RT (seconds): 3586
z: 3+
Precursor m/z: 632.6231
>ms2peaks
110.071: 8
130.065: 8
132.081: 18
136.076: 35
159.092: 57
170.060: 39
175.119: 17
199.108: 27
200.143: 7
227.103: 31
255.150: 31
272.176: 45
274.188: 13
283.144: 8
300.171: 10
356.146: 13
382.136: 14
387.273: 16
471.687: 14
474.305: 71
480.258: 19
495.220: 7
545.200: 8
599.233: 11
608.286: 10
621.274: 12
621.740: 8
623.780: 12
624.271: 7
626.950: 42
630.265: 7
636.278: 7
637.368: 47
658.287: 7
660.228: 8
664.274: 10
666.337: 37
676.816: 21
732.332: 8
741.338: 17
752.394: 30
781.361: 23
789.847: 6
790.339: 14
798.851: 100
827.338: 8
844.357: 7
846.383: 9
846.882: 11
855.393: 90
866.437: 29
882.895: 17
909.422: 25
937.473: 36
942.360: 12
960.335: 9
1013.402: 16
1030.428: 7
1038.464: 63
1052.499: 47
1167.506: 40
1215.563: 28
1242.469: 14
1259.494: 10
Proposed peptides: {"WLDEHYN[+0.9840]ANDYSIVR": "99%"}
Mods: deamidation on N7
Formula: C85H118N22O28
Calculated monoisotopic mass: 1894.8486 Da
Precursor mass error: -0.6 ppm
Explained intensity: 65%
Cleavages seen: 14 of 14
Residues whose order the peaks leave open: none
Assigned peaks: 175.119 [y1] | 274.188 [y2] | 387.273 [y3] | 474.305 [y4] | 637.368 [y5] | 752.394 [y6] | 866.437 [y7] | 937.473 [y8] | 1052.499 [y9] | 1215.563 [y10] | 608.286 [y10++] | 676.816 [y11++] | 741.338 [y12++] | 798.851 [y13++] | 855.393 [y14++] | 300.171 [b2] | 844.357 [b6] | 1030.428 [b8] | 1259.494 [b10] | 732.332 [y12-H2O++] | 789.847 [y13-H2O++] | 790.339 [y13-NH3++] | 846.383 [y14-H2O++] | 846.882 [y14-NH3++] | 942.360 [b7-NH3] | 471.687 [b7-NH3++] | 1013.402 [b8-NH3] | 1242.469 [b10-NH3] | 621.740 [b10-NH3++] | 272.176 [a2] | 626.950 [prec-NH3+++] | 382.136 [int DEH] | 495.220 [int LDEH] | 545.200 [int DEHY] | 110.071 [H immonium] | 136.076 [Y immonium] | 159.092 [W immonium]

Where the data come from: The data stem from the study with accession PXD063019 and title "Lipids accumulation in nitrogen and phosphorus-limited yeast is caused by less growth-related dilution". Species listed for the study: Yarrowia lipolytica and Rhodotorula toruloides. Sample details: strain: IFO0880; material: cells; method: label-free data-dependent acquisition, Orbitrap Fusion Lumos. Digestion protease: trypsin. Fragmentation | HCD.